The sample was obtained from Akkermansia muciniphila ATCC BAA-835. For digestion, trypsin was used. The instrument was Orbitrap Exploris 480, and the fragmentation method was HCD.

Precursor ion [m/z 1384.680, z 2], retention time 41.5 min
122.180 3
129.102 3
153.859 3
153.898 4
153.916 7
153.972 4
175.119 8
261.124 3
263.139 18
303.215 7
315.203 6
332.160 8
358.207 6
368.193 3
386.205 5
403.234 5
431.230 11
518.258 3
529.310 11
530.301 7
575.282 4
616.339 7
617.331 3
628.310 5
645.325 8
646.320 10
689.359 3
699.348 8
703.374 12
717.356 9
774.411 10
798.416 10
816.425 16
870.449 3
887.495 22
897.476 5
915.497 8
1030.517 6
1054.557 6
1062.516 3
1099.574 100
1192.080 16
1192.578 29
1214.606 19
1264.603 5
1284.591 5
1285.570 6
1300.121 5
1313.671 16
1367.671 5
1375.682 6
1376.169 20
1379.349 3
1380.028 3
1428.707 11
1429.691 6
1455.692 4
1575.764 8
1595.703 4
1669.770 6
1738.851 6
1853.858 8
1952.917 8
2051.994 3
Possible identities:
- GLAGSPYAVVDYFDVDPDLASSPEKR (0.99)
Mods: none; Chemical formula: C124H186N30O42; Monoisotopic mass: 2767.3341 Da; Share of listed intensity explained: 80%; Bond coverage: 18 of 25; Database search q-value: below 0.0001; Protein: Alpha amylase catalytic region (Amuc_1637, B2UM13); Organism: Akkermansia muciniphila; Precursor neutral mass: 2767.345 Da; Stretches of unproven order: G1-S5, P6-Y7, P17-D18, P23-E24
Assignments:
122.180 3 unknown
129.102 3 unknown
153.859 3 unknown
153.898 4 unknown
153.916 7 unknown
153.972 4 unknown
175.119 8 y(1)
261.124 3 internal PY
263.139 18 unknown
303.215 7 y(2)
315.203 6 unknown
332.160 8 internal PYA
358.207 6 a(5)
368.193 3 b(5)-H2O
386.205 5 b(5)
403.234 5 unknown
431.230 11 internal PYAV
518.258 3 unknown
529.310 11 y(4)
530.301 7 internal PYAVV
575.282 4 unknown
616.339 7 y(5)
617.331 3 unknown
628.310 5 b(7)-H2O
645.325 8 internal PYAVVD
646.320 10 b(7)
689.359 3 a(8)
699.348 8 b(8)-H2O
703.374 12 y(6)
717.356 9 b(8)
774.411 10 y(7)
798.416 10 b(9)-H2O
816.425 16 b(9)
870.449 3 unknown
887.495 22 y(8)
897.476 5 b(10)-H2O
915.497 8 b(10)
1030.517 6 b(11)
1054.557 6 unknown
1062.516 3 unknown
1099.574 100 y(10)
1192.080 16 y(21)++
1192.578 29 y(21)++ 13C
1214.606 19 y(11)
1264.603 5 unknown
1284.591 5 unknown
1285.570 6 unknown
1300.121 5 unknown
1313.671 16 y(12)
1367.671 5 unknown
1375.682 6 precursor-H2O++
1376.169 20 precursor-NH3++
1379.349 3 unknown
1380.028 3 unknown
1428.707 11 y(13)
1429.691 6 unknown
1455.692 4 b(14)
1575.764 8 y(14)
1595.703 4 unknown
1669.770 6 b(16)
1738.851 6 y(15)
1853.858 8 y(16)
1952.917 8 y(17)
2051.994 3 y(18)